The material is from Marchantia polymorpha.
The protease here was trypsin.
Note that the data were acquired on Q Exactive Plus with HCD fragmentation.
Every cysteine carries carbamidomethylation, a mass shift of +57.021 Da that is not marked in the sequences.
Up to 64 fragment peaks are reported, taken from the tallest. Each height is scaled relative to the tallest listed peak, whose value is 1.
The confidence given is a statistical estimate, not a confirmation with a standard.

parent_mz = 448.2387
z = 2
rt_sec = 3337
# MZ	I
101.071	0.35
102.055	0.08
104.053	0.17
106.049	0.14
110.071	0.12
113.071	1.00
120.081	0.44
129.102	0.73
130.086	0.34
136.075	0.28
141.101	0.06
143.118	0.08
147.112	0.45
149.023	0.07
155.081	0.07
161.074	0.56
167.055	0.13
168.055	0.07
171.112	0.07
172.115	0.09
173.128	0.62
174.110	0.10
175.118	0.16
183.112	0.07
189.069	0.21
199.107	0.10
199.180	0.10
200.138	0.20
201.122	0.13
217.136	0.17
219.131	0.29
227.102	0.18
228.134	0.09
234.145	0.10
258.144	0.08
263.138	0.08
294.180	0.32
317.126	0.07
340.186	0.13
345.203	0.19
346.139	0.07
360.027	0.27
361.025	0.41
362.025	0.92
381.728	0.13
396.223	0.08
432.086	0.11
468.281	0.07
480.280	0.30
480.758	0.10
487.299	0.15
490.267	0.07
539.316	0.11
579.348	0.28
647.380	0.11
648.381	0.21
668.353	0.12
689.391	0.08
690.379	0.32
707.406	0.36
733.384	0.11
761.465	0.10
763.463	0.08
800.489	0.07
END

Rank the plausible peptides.
  GMQVSVFK: 99%

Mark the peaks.
  129.102 y1-H2O
  161.074 a2
  147.112 y1
  120.081 immonium F
  707.406 y6
  101.071 immonium Q
  130.086 y1-NH3
  690.379 y6-NH3
  294.180 y2
  480.280 y4
  579.348 y5
  189.069 b2
  345.203 y6-H2O(2+)
  104.053 immonium M
  689.391 y6-H2O
  317.126 b3

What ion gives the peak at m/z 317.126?
That's b3 at m/z 317.126, in other words the first 3 residues (GMQ), charge 1+.

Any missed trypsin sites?
No missed cleavages.

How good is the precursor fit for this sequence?
Computed m/z 448.2389, giving -0.5 ppm error.

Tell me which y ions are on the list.
y1, y2, y4, y5 and y6.